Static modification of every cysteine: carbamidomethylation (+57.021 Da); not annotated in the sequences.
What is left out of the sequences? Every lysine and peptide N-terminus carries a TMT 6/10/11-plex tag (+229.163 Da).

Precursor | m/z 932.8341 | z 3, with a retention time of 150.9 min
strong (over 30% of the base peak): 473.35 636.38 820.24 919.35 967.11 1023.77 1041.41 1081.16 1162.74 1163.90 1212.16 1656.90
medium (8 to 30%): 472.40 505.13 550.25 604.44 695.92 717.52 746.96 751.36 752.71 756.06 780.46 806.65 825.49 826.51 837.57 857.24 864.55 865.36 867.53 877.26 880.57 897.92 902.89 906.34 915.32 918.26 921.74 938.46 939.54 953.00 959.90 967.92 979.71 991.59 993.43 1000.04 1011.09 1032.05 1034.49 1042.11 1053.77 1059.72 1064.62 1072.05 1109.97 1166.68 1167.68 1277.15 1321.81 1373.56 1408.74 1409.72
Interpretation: GVDPNLINNLETFFELDYPK (firm)
Modifications: only the fixed ones | Theoretical neutral mass: 2795.4787 Da | Error: +0.6 ppm | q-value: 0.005 | Taxon: Homo sapiens
Explained peaks:
473.35: y2
636.38: y3
751.36: y4
864.55: y5
993.43: y6
825.49: b6
938.46: b7
1166.68: b9
1408.74: b11
1656.90: b13
967.11: b15 2+
1023.77: b16 2+
1081.16: b17 2+
1162.74: b18 2+
695.92: b11-H2O 2+
820.24: b13-H2O 2+
1072.05: b17-H2O 2+
1409.72: b11 M+1

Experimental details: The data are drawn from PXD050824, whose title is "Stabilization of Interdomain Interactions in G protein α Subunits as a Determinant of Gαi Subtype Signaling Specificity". The sample derives from Homo sapiens. The protein sample was treated with trypsin for digestion. Precursors were fragmented using CID; instrument: Orbitrap Fusion. Fragment masses are of low resolution, good to about 0.5 m/z.